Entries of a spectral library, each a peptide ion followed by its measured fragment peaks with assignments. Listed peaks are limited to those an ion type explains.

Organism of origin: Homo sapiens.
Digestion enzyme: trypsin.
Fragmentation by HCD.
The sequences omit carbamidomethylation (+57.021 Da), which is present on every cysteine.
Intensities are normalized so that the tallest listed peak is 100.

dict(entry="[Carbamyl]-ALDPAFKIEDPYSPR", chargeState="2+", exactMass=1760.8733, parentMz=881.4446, mz=[136.075, 141.102, 169.097, 175.119, 185.091, 213.087, 228.135, 229.117, 255.145, 272.172, 276.170, 284.124, 316.166, 342.177, 343.160, 423.186, 440.216, 444.263, 557.344, 602.302, 619.320, 626.318, 686.382, 710.366, 710.866, 734.348, 863.388, 976.472, 1104.571, 1251.631, 1322.678, 1419.734, 1420.732], intensity=[6, 7, 19, 6, 1, 1, 8, 3, 7, 6, 12, 9, 11, 1, 6, 2, 5, 6, 5, 3, 100, 2, 2, 10, 15, 7, 14, 22, 12, 7, 3, 7, 10], annotation=["immonium Y", "PA-CO internal", "PA internal", "y1", "SP internal", "DP internal", "b2", "LD internal", "y2-NH3", "y2", "FK internal", "DPA internal", "PAF internal", "y3-NH3", "b3", "y7-H2O 2+", "b4", "PAFK internal", "PAFKI internal", "y5-NH3", "y5", "y10 2+", "PAFKIE internal", "y12 2+", "y12 2+ isotope", "y6", "y7", "y8", "y9", "y10", "y11", "y12", "y12 isotope"])
How sure: very high, 99%